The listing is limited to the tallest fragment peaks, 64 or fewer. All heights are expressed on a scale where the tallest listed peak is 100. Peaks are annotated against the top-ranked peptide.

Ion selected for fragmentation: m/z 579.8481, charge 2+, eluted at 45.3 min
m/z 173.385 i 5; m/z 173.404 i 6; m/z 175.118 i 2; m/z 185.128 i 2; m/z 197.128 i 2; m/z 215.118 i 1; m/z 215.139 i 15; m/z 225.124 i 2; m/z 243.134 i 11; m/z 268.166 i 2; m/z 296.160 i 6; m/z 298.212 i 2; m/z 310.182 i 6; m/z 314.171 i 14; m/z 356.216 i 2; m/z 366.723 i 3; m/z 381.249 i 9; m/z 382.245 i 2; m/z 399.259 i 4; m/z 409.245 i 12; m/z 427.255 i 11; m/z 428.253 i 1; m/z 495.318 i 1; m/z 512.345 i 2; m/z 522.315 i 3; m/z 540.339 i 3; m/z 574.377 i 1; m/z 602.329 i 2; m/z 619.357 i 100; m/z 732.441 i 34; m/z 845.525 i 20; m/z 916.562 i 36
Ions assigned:
mz,ion
175.12,y1
619.36,y5
310.18,y5^2
732.44,y6
366.72,y6^2
845.53,y7
916.56,y8
243.13,b2
314.17,b3
427.26,b4
540.34,b5
602.33,y5-17
225.12,b2-18
296.16,b3-18
409.25,b4-18
215.14,a2
399.26,a4
512.35,a5
185.13,internal-LA
298.21,internal-LAL
Peptide: ELALLPYLAR, 99%
Monoisotopic mass: 1157.6808 Da; Error: +0.7 ppm; Intensity explained: 89%; Bond coverage: 5 of 9; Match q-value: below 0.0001; From protein: Small ribosomal subunit protein bS18 (rpsR, A0A0D8FV83); Protein's organism: Ferrimicrobium acidiphilum; Measured neutral mass: 1157.682 Da

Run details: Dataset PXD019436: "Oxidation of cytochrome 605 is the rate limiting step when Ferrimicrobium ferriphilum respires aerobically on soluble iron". The material is from Ferrimicrobium acidiphilum DSM 19497. Conditions of this sample: run type: fraction series; strain: DSM 19497; material: cells; fraction: basic reverse phase fraction 02. Proteolysis: trypsin. Recorded with HCD fragmentation (instrument: Orbitrap Fusion).